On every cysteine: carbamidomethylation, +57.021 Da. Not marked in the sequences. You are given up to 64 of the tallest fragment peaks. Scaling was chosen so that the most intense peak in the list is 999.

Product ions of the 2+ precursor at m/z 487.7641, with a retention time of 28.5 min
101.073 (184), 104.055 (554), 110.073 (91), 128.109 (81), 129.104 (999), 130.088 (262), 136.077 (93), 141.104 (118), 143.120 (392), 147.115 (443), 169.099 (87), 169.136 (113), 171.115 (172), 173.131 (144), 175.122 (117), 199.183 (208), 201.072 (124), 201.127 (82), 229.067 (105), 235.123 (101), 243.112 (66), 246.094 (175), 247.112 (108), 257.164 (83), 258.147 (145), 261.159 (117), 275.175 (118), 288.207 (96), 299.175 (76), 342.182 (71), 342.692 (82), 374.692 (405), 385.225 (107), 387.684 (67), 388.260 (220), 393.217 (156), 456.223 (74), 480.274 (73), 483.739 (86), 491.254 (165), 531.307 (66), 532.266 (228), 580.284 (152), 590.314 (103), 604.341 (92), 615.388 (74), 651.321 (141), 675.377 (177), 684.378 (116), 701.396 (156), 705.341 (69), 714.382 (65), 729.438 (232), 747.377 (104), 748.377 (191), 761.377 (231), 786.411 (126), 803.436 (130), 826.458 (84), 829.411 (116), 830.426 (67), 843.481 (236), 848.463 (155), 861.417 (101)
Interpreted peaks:
- 147.115: y1
- 275.175: y2
- 388.260: y3
- 615.388: y5
- 729.438: y6
- 843.481: y7
- 246.094: b2
- 129.104: y1-H2O
- 130.088: y1-NH3
- 257.164: y2-H2O
- 258.147: y2-NH3
- 826.458: y7-NH3
- 229.067: b2-NH3
- 342.182: internal NQV
- 456.223: internal NNQV
- 101.073: imm Q
- 104.055: imm M
Best candidate: MNNQVLQK
Reliability: 0.99
Molecular formula: C40H71N13O13S
Theoretical neutral mass: 973.5015 Da
Error: +12.5 ppm
Intensity explained: 40%
Order not fixed by the main ion series: Q4-V5

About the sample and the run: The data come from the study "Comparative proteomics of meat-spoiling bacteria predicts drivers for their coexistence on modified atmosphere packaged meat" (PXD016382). Sample details: material: bacterial cells; medium: meat simulation medium; time: exponential growth phase. The digest was prepared with trypsin. Instrument: Q Exactive HF-X, HCD.